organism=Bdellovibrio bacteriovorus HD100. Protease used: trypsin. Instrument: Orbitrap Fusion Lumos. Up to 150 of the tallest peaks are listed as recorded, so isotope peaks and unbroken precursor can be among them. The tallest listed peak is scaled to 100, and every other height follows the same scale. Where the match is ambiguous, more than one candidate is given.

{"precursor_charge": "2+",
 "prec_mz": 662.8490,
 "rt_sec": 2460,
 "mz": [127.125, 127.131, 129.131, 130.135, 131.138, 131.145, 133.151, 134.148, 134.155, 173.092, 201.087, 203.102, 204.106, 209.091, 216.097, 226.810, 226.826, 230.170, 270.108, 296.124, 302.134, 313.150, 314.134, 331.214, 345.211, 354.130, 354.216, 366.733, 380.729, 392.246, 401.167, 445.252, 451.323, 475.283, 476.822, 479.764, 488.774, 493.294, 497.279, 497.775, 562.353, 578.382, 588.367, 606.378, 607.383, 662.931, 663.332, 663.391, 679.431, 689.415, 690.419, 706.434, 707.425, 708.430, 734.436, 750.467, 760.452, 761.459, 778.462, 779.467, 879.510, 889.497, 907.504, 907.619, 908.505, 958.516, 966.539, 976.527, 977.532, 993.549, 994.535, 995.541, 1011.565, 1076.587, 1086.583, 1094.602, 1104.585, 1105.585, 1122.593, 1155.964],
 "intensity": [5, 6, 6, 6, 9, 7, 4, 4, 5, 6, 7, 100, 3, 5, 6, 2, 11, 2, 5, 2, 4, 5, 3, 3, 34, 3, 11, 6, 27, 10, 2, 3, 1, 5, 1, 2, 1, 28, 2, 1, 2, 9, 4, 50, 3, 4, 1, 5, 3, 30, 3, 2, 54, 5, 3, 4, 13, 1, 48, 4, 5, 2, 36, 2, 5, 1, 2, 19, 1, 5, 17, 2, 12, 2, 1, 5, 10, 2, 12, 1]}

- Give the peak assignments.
  203.102 = y2 +PS | 392.246 = b1 +(+304.21)-S | 493.294 = b2 +T | 606.378 = b3 +L | 707.425 = b4 +T | 778.462 = b5 +A | 907.504 = b6 +E | 994.535 = b7 +S | 1122.593 = b8 +Q | 313.150 = y3-H2O | 314.134 = y3-NH3 | 401.167 = y4-NH3 | 475.283 = b2-H2O | 588.367 = b3-H2O | 689.415 = b4-H2O | 760.452 = b5-H2O | 889.497 = b6-H2O | 976.527 = b7-H2O | 1104.585 = b8-H2O | 578.382 = a3 | 679.431 = a4 | 750.467 = a5 | 879.510 = a6 | 966.539 = a7 | 1094.602 = a8 | 173.092 = int. TA | 201.087 = int. AE | 216.097 = int. SQ | 302.134 = int. TAE | 127.125 = reporter | 127.131 = reporter | 129.131 = reporter | 130.135 = reporter | 131.138 = reporter | 131.145 = reporter | 133.151 = reporter | 134.148 = reporter | 134.155 = reporter | 204.106 = y2 M+1 | 607.383 = b3 M+1 | 690.419 = b4-H2O M+1 | 708.430 = b4 M+1 | 761.459 = b5-H2O M+1 | 779.467 = b5 M+1 | 908.505 = b6 M+1 | 977.532 = b7-H2O M+1 | 995.541 = b7 M+1 | 1105.585 = b8-H2O M+1

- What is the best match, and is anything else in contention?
  (+304.21)-STLTAESQPS
Confidence: confident, 99%

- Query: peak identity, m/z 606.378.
  Peak m/z 606.378 -> b3: the first 3 residues (STL), charge 1+.

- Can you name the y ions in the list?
  y2.

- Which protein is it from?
  Peptide chain release factor 2 (prfB, Q6MMY2), residues 312 to 321.